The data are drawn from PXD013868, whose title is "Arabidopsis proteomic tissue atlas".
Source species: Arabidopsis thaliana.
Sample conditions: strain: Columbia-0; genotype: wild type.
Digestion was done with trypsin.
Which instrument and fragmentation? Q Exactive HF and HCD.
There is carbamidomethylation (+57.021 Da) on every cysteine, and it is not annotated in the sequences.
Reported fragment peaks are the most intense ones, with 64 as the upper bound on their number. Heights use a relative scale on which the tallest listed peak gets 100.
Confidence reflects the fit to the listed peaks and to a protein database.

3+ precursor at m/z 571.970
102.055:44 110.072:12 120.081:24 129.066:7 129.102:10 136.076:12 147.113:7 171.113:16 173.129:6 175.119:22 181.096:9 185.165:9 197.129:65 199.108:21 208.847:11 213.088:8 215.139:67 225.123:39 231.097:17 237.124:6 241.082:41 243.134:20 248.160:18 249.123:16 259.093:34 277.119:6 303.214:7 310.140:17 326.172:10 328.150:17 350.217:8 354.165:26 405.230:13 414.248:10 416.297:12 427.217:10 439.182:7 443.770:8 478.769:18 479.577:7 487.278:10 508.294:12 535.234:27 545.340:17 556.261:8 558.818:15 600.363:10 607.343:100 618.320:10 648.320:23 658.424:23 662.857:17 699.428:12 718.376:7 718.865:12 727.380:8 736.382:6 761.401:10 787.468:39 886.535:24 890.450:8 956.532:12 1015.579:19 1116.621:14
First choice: ELEEPTEVEIELKR (almost certain, 99%)
PTMs: none
Calculated mass: 1712.8832 Da
Bonds covered: 11 of 13
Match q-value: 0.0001
Measured neutral mass: 1712.888 Da
Explained peaks: y1 at 175.119 | y2 at 303.214 | y3 at 416.297 | y4 at 545.340 | y5 at 658.424 | y6 at 787.468 | y7 at 886.535 | y7 2+ at 443.770 | y8 at 1015.579 | y8 2+ at 508.294 | y9 at 1116.621 | y9 2+ at 558.818 | y10 2+ at 607.343 | y12 2+ at 736.382 | b2 at 243.134 | y11-H2O 2+ at 662.857 | y12-H2O 2+ at 727.380 | b2-H2O at 225.123 | b3-H2O at 354.165 | a1 at 102.055 | a2 at 215.139 | internal-PT-CO at 171.113 | internal-PT-H2O at 181.096 | internal-PT at 199.108 | internal-TE-H2O at 213.088 | internal-TE at 231.097 | internal-EE-H2O at 241.082 | internal-EE at 259.093 | internal-EPT-H2O at 310.140 | internal-EPT at 328.150 | internal-PTEV at 427.217 | internal-PTEVE at 556.261